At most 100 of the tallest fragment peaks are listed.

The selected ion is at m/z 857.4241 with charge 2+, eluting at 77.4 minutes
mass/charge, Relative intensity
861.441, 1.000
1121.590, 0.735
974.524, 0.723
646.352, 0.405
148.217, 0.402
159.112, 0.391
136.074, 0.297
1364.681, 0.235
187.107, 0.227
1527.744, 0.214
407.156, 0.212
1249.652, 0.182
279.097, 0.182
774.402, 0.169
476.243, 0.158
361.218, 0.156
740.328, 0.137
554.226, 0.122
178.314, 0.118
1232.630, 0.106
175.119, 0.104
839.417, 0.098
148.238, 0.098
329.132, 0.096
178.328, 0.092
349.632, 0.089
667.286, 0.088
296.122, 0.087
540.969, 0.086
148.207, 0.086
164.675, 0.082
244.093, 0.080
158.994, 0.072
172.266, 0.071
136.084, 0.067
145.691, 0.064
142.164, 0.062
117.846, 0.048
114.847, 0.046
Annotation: imm(Y) at 136.074, a2 at 159.112, y1 at 175.119, b2 at 187.107, int DQ at 244.093, int YD at 279.097, y3 at 361.218, int YDQ at 407.156, y4 at 476.243, int YDQF at 554.226, y6 at 646.352, b6 at 740.328, y7 at 774.402, y8 at 861.441, y9 at 974.524, y10 at 1121.590, y11-NH3 at 1232.630, y11 at 1249.652, y12 at 1364.681, y13 at 1527.744
Leading candidate: SVYDQFLSQGLDSVR
ID confidence: 0.99
Alternatives: none found
Mods: none; Share of listed intensity explained: 76%; Backbone bonds with an ion: 11 of 14; Precursor neutral mass: 1712.834 Da

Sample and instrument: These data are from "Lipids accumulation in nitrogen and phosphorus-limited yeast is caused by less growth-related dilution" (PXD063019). Organisms in this study: Yarrowia lipolytica and Rhodotorula toruloides. Experimental condition: strain: IFO0880; material: cells; method: label-free data-dependent acquisition, Orbitrap Fusion Lumos. Enzymatic digestion was performed using trypsin. MS2 fragmentation method: HCD.